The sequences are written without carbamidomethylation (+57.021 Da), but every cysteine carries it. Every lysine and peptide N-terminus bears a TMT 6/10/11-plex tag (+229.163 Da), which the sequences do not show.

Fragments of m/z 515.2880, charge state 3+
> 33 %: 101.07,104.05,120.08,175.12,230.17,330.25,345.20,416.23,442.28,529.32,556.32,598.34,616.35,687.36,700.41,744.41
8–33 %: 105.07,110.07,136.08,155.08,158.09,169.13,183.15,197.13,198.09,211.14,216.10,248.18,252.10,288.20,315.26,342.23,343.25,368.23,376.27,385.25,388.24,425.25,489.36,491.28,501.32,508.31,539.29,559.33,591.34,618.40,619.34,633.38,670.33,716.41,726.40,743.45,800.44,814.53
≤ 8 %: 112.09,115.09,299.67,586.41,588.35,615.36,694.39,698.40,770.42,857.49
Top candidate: DALSQLMNGPIR
Conf.: 0.99
Modified residues: only the fixed ones; Monoisotopic mass: 1542.8391 Da; Mass error: +2.0 ppm; Share of listed intensity explained: 68%; Bond coverage: 11 of 11; Protein's organism: Homo sapiens; Measured neutral mass: 1542.842 Da; Residues whose order the peaks leave open: none
Ion assignments: 101.07 imm(Q), 104.05 imm(M), 112.09 imm(R-NH3), 155.08 GP internal, 158.09 y1-NH3+, 175.12 y1+, 183.15 PI-CO internal, 198.09 SQ-H2O internal, 211.14 PI internal, 216.10 SQ internal, 230.17 tag ion, 288.20 y2+, 345.20 b1+, 368.23 y3-NH3+, 385.25 y3+, 388.24 a2+, 416.23 b2+, 425.25 y4-NH3+, 442.28 y4+, 501.32 a3+, 529.32 b3+, 539.29 y5-NH3+, 556.32 y5+, 588.35 a4+, 598.34 b4-H2O+, 616.35 b4+, 670.33 y6-NH3+, 687.36 y6+, 716.41 a5+, 726.40 b5-H2O+, 744.41 b5+, 800.44 y7+, 857.49 b6+

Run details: Species sampled: Homo sapiens. The sample: strain: A549; material: cells; time: 3 days after transfection; medium: DMEM with 10% fetal calf serum; mixed conditions: siControl and siKMT9alpha knock-down, 4 replicates each. Cleavage enzyme: trypsin. The peptide ions were fragmented by HCD; the mass spectrometer was Q Exactive.